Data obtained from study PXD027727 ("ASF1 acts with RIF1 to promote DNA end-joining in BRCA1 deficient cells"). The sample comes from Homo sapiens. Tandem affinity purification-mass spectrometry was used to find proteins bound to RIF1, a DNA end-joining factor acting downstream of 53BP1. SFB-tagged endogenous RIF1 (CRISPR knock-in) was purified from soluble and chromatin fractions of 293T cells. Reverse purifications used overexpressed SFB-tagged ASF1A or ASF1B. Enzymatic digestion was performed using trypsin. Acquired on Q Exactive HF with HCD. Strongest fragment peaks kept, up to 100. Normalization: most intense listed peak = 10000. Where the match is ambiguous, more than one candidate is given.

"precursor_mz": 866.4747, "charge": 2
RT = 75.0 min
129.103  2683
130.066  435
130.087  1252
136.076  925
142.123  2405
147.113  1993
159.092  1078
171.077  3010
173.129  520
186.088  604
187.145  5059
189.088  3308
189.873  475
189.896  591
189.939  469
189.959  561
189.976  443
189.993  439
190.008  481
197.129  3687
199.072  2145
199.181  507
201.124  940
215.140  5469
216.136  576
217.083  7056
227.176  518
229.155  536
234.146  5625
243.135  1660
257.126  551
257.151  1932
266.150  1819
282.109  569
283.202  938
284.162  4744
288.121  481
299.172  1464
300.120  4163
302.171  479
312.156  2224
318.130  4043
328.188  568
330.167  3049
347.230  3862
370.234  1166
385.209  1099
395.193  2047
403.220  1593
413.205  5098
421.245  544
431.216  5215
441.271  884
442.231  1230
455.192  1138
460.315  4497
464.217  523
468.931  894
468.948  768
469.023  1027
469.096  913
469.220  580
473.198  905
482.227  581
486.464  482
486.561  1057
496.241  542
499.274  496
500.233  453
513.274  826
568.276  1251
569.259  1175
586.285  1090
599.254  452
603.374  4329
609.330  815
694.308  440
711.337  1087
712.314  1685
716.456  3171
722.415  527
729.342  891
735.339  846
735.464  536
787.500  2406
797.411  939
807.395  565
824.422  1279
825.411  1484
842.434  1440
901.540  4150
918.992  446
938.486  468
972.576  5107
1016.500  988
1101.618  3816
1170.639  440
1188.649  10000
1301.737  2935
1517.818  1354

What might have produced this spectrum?
- ITSELSEANALE[Methyl]LLSK, probability 90%

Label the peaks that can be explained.
129.103: y1-H2O
130.087: y1-NH3
147.113: y1
171.077: int(TS-H2O)
173.129: int(LS-CO)
186.088: int(AN)
187.145: a2
189.088: int(TS)
197.129: b2-H2O
199.072: int(SE-H2O)
199.181: int(LL-CO)
201.124: int(LS)
215.140: b2
216.136: y2-H2O
217.083: int(SE)
227.176: int(LL)
229.155: int(LE[Methyl]-CO)
234.146: y2
243.135: int(EL)
257.126: int(ANA)
257.151: int(LE[Methyl])
284.162: b3-H2O
288.121: int(SEA)
299.172: int(NAL)
300.120: int(TSE-H2O)
302.171: b3
312.156: int(SEL-H2O)
318.130: int(TSE)
328.188: int(ALE[Methyl])
330.167: int(SEL)
347.230: y3
370.234: int(LE[Methyl]L)
403.220: a4
413.205: b4-H2O
431.216: b4
441.271: int(ALE[Methyl]L)
442.231: int(NALE[Methyl])
460.315: y4
603.374: y5
716.456: y6
787.500: y7
901.540: y8
972.576: y9
1016.500: b10
1101.618: y10
1170.639: y11-H2O
1188.649: y11
1301.737: y12
1517.818: y14

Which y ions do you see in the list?
y1, y2, y3, y4, y5, y6, y7, y8, y9, y10, y11, y12 and y14.

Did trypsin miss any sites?
No site was missed.